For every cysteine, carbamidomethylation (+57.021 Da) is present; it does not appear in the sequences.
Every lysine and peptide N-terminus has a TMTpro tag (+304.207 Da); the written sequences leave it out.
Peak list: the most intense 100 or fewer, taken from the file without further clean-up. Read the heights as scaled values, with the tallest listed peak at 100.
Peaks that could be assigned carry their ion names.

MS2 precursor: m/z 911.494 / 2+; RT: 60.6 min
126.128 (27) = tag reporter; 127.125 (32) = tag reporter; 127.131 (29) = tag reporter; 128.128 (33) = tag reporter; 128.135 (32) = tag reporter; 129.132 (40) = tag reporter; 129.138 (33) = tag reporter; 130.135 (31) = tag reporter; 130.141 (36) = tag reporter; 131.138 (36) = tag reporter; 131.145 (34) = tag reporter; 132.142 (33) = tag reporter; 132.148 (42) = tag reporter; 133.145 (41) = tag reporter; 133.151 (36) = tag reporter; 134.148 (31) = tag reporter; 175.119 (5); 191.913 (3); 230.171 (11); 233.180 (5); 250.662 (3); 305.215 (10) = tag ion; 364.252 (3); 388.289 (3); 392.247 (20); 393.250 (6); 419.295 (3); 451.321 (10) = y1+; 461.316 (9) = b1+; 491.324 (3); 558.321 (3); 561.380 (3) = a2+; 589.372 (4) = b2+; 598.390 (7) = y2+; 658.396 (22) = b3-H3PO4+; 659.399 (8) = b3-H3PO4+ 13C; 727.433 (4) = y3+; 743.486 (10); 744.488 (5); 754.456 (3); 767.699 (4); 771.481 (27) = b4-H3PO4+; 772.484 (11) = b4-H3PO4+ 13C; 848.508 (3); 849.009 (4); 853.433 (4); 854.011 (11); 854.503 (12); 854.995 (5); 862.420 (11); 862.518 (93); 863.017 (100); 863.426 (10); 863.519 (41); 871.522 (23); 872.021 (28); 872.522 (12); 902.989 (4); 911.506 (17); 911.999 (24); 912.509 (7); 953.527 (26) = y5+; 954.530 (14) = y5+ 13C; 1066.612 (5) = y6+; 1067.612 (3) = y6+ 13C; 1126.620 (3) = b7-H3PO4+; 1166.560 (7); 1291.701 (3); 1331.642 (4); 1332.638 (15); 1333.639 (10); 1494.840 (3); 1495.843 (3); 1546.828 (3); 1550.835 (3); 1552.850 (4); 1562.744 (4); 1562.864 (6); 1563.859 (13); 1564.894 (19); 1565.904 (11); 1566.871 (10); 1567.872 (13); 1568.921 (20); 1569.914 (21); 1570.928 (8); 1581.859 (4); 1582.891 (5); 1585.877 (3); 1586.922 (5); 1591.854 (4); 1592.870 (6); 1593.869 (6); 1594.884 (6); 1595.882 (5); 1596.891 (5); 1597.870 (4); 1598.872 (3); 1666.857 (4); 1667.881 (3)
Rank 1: RQS(+79.97)IPEEFK
Assignment confidence: confident
Molecular formula: C66[13C]14H131N16[15N]4O25P
Explained intensity: 49%
Backbone bonds with an ion: 7 of 8
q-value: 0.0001
From protein: Glutamate receptor-interacting protein 1 (Grip1, Q925T6)
Residues: 41-49
Residues whose order the peaks leave open: P5-E6

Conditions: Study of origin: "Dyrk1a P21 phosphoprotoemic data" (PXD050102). This sample is of Mus musculus origin. Whole brains snap-frozen, trypsin-digested, fractionated by solid-phase extraction; phosphopeptides enriched by site-specific antibody immunoaffinity (protein A beads); LC-MS/MS on Orbitrap Fusion. Conditions of this sample: material: whole brain; time: postnatal day 21; extract: phosphopeptide immunoaffinity enrichment. Digested with trypsin. Mass spectrometer: Orbitrap Fusion. Fragmentation method: HCD.